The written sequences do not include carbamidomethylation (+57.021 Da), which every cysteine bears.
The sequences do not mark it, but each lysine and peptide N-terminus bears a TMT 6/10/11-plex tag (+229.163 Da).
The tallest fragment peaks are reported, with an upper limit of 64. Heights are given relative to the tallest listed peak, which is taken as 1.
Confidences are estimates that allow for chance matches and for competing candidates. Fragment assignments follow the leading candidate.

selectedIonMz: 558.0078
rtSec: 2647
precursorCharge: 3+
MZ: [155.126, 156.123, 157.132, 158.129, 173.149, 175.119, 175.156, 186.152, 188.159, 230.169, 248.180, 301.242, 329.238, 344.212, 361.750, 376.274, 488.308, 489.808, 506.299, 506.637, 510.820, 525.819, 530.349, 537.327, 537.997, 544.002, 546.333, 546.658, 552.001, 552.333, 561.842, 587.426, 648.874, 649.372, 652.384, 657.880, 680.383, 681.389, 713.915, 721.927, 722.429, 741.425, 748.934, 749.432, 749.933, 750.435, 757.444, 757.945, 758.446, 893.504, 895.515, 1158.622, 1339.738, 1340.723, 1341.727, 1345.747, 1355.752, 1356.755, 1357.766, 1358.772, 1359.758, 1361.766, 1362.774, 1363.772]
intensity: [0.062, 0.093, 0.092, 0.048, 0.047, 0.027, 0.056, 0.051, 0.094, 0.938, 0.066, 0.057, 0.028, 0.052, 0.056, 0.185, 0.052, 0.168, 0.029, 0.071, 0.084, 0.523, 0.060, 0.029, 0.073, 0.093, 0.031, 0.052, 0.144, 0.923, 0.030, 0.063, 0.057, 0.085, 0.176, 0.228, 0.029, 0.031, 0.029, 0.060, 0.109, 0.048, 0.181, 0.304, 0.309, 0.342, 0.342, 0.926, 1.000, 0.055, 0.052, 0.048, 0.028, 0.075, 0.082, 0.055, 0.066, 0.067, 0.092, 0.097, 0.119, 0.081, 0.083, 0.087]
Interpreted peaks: whole tag at 230.169; prec-NH3+++ at 552.333; y1+ at 376.274; y3+ at 652.384; prec-H2O+++ at 552.001; b6++ iso1 at 649.372; b4++ at 510.820; b1+ at 587.426; b6++ at 648.874
Potential peptides:
#1 KYNRFEK	more likely than not
Observed mass: 1671.002 Da

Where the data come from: Origin (species): Mus musculus. Sample details: material: CD4+ T cell blasts; extract: streptavidin affinity purification; mixed: p110δ-AviTag vs control pull-down, unstimulated vs TCR-stimulated. Protein digestion was performed with trypsin. Instrument: Q Exactive Plus (fragmentation by HCD).